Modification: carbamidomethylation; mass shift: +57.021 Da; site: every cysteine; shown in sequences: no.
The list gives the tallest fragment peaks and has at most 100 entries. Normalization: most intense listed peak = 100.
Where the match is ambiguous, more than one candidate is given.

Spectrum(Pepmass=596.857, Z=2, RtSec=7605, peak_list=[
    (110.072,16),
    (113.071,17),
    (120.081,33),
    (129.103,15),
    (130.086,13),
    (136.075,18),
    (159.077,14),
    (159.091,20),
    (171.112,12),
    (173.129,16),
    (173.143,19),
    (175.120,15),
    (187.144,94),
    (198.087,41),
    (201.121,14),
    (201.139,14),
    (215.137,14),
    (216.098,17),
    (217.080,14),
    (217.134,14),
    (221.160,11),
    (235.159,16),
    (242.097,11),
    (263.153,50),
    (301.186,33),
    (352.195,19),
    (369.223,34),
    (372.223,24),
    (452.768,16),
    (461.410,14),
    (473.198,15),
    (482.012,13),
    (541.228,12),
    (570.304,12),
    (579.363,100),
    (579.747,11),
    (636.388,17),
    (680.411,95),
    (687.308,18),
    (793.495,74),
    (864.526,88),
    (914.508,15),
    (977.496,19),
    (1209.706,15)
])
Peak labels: 175.12 -> y1 +R, 369.22 -> y3 +PP, 579.36 -> y5 +PL, 680.41 -> y6 +T, 793.50 -> y7 +I, 864.53 -> y8 +A, 159.08 -> b2 +GT, 216.10 -> b3 +G, 352.20 -> y3-NH3, 198.09 -> b3-H2O, 171.11 -> internal GL
Plausible peptides:
- GTGLAITPLPPR (99%)
PTMs: none
Monoisotopic mass: 1191.6976 Da
Cleavages seen: 8 of 11
From protein: 30S ribosomal protein (LOC112292859, A9TLI9)
Organism: Physcomitrium patens
Order not shown by the fragments: G1-T2, P8-L9

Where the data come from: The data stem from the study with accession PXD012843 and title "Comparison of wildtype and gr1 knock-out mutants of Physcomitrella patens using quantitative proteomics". Biological source: Physcomitrium patens. The sample: material: protonema; treatment: high light; time: 1 h; mixed genotypes: wild type background (plastid roGFP2 sensor line) and gr1 knockout. The protease used was trypsin. The instrument in this experiment was Q Exactive; ions were fragmented by HCD.